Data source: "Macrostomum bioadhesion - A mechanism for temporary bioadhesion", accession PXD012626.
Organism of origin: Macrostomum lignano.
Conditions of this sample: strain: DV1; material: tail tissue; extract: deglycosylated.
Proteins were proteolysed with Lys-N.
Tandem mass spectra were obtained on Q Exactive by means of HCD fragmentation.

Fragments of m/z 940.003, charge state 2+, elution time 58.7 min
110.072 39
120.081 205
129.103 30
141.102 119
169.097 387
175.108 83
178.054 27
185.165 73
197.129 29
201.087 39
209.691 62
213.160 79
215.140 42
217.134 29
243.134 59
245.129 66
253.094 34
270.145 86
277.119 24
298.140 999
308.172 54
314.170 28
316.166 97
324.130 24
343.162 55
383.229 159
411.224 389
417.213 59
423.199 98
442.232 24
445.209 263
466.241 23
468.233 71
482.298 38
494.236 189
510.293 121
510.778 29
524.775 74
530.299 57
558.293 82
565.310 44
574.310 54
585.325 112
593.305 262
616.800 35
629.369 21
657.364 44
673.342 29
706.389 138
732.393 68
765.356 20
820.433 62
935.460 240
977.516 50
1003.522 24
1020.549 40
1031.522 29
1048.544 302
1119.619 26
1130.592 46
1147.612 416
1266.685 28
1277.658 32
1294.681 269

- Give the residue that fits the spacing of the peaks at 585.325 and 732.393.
  For a gap of 147.068, the match is phenylalanine (F), with residue mass 147.068.

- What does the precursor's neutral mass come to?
  1877.991 Da; that is (m/z − 1.00728) times 2.

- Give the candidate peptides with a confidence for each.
  AVHDAVLNDLVFPAEIVG (high, 99%)

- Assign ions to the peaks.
  internal PAE: 298.140
b(11): 1147.612
internal PAEI: 411.224
internal PA: 169.097
b(10): 1048.544
b(12): 1294.681
internal FPAE: 445.209
b(6): 593.305
b(9): 935.460
imm F: 120.081
b(5): 494.236
b(7): 706.389
internal PAEIV: 510.293
internal PA-CO: 141.102
y(6): 585.325
b(4): 423.199
internal FPA: 316.166
y(2): 175.108
internal VL: 213.160
b(10)++: 524.775
internal VL-CO: 185.165
b(9)++: 468.233
y(7): 732.393
internal FP: 245.129
b(8): 820.433
internal EI: 243.134
internal LND: 343.162
b(3): 308.172
b(11)++: 574.310
b(11)-NH3: 1130.592
b(11)-H2O++: 565.310
internal EI-CO: 215.140
a(10): 1020.549
imm H: 110.072
internal AE: 201.087
internal HD: 253.094
b(12)-NH3: 1277.658
b(10)-NH3: 1031.522
internal FP-CO: 217.134
internal AEI: 314.170
a(12): 1266.685
a(11): 1119.619
internal VLND: 442.232
internal HDA: 324.130
a(5): 466.241

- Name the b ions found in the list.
  b3, b4, b5, b6, b7, b8, b9, b10, b11 and b12.

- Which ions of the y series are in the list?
  y2, y6 and y7.